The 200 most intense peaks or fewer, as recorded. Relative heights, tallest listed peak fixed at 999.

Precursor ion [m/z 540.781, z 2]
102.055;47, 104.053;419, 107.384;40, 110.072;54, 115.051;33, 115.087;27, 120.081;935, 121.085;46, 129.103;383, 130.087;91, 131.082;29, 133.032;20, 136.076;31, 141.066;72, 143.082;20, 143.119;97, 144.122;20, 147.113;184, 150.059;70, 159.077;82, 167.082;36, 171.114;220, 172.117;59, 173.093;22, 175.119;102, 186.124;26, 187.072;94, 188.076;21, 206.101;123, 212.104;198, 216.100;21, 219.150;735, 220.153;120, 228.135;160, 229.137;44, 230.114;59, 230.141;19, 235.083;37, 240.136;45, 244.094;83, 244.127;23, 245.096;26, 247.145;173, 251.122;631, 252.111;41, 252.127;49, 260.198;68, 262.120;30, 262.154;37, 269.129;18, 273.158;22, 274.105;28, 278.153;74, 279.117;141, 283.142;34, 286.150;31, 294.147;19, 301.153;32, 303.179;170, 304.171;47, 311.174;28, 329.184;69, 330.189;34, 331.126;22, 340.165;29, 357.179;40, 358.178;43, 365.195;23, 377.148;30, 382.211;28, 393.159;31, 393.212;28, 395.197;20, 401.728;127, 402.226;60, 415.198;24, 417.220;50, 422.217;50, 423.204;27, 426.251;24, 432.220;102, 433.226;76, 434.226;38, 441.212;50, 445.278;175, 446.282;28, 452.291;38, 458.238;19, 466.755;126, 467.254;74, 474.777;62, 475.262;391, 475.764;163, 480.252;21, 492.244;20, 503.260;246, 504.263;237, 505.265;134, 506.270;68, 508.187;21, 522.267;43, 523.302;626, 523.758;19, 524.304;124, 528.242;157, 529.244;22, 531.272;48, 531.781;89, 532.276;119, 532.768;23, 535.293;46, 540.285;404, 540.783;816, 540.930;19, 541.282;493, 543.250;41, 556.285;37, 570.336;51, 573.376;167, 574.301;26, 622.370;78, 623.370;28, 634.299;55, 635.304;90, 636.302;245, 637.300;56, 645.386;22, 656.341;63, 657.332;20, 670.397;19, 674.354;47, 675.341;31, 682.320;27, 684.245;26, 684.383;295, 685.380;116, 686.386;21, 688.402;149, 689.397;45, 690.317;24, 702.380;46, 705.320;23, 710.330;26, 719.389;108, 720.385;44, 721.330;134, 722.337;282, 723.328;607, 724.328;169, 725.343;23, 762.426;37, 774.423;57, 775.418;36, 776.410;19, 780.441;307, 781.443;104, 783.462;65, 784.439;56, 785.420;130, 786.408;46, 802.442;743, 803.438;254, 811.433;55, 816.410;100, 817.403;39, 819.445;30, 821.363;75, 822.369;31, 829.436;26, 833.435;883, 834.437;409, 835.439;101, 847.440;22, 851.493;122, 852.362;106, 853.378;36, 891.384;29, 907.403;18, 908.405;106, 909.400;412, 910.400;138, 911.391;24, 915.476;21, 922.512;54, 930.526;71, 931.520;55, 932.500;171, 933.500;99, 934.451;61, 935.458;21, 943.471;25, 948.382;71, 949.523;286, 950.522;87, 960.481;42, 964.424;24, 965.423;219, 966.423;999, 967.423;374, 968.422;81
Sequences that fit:
1. MFNDKGQLK, 0.99
Modified residues: none
Molecular formula: C47H77N13O14S
Intensity explained: 34%
Bonds covered: 7 of 8
Neutral mass: 1079.547 Da
Order not fixed by the main ion series: G6-Q7
Matched peaks: imm(M) at 104.053, imm(F) at 120.081, imm(F) 13C at 121.085, y1-18 at 129.103, y1-17 at 130.087, y1 at 147.113, a2 at 251.122, a2 13C at 252.127, y2 at 260.198, b2 at 279.117, internal DKG at 301.153, internal FND at 377.148, b3 at 393.159, y7-17(2+) at 393.212, y7(2+) at 401.728, y7(2+) 13C at 402.226, internal NDKG at 415.198, y4 at 445.278, y4 13C at 446.282, y8-17(2+) at 466.755, y8-17(2+) 13C at 467.254, y8(2+) at 475.262, y8(2+) 13C at 475.764, b4 at 508.187, precursor-18(2+) at 531.781, precursor-17(2+) at 532.276, precursor(2+) at 540.783, precursor(2+) 13C at 541.282, y5 at 573.376, y6-18 at 670.397, y6 at 688.402, y7-18 at 784.439, y7-17 at 785.420, y7 at 802.442, b7 at 821.363, b7 13C at 822.369, y8-17 at 932.500, y8-17 13C at 933.500, b8 at 934.451, b8 13C at 935.458, y8 at 949.523, y8 13C at 950.522

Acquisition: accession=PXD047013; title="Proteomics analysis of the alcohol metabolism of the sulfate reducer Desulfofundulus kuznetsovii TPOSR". Sample: Desulfofundulus sp. TPOSR. Sample details: strain: TPOSR (DSM 110707); genome: GCF_011393055.1; material: cells; treatment: methanol (20 mM) as electron donor; time: mid-exponential phase. The enzyme used for digestion was trypsin. The instrument in this experiment was Orbitrap Exploris 480; ions were fragmented by HCD.